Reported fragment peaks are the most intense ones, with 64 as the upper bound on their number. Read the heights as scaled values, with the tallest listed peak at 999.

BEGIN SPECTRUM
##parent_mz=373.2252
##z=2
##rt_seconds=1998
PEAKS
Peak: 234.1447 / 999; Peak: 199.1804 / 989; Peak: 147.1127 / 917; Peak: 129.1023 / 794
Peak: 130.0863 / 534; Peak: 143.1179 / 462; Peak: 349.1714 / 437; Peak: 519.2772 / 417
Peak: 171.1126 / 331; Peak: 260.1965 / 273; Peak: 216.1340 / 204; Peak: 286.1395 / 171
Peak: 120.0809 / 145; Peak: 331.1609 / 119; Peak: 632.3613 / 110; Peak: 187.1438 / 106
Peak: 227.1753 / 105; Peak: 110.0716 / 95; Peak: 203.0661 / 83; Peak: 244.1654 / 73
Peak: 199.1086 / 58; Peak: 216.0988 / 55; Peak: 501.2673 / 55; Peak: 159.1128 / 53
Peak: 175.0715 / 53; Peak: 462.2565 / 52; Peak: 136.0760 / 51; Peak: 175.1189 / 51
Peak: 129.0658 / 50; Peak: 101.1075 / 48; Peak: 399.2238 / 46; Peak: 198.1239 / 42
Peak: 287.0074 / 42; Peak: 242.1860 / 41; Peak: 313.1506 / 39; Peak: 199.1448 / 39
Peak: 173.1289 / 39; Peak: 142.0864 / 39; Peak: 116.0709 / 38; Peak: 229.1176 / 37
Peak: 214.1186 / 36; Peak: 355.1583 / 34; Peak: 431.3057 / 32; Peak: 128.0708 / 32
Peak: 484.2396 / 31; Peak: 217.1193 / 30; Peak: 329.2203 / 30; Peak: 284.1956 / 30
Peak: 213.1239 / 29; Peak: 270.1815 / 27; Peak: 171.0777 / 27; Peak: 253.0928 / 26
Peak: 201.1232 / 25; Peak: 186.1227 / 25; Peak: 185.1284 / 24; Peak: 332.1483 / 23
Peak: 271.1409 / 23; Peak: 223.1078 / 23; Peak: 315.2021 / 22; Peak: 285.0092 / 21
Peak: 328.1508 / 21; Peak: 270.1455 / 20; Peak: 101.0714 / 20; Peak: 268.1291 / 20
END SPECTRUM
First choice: IIGIDSK
Probability: 95%
Chemical formula: C33H60N8O11 | Calculated mass: 744.4382 Da | Precursor mass error: -3.1 ppm | Matched intensity: 79% | Cleavages seen: 6 of 6 | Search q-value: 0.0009 | Order not fixed by the main ion series: none
Peak annotations: 147.1127 is y1 | 234.1447 is y2 | 349.1714 is y3 | 462.2565 is y4 | 519.2772 is y5 | 632.3613 is y6 | 227.1753 is b2 | 284.1956 is b3 | 129.1023 is y1-H2O | 130.0863 is y1-NH3 | 216.1340 is y2-H2O | 217.1193 is y2-NH3 | 331.1609 is y3-H2O | 332.1483 is y3-NH3 | 501.2673 is y5-H2O | 199.1804 is a2 | 143.1179 is int. IG-CO | 171.1126 is int. IG | 175.0715 is int. DS-CO | 201.1232 is int. ID-CO | 203.0661 is int. DS | 229.1176 is int. ID | 286.1395 is int. GID | 399.2238 is int. IGID | 101.1075 is Imm-K

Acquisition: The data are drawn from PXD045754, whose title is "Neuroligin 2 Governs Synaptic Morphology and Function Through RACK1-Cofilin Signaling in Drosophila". Species sampled: Drosophila melanogaster. The study asks how Drosophila Neuroligin 2 (DNlg2) controls F-actin assembly at the neuromuscular junction. Mass spectrometry was used to find DNlg2-interacting proteins. One experiment used GFP-Trap pull-down of EGFP-tagged DNlg2 against a GFP-only control. The other used GST pull-downs of the extracellular and intracellular DNlg2 fragments incubated with adult fly head lysate. Conditions of this sample: extract: affinity pull-down. The peptides result from digestion with trypsin. MS instrument: Q Exactive | fragmentation: HCD.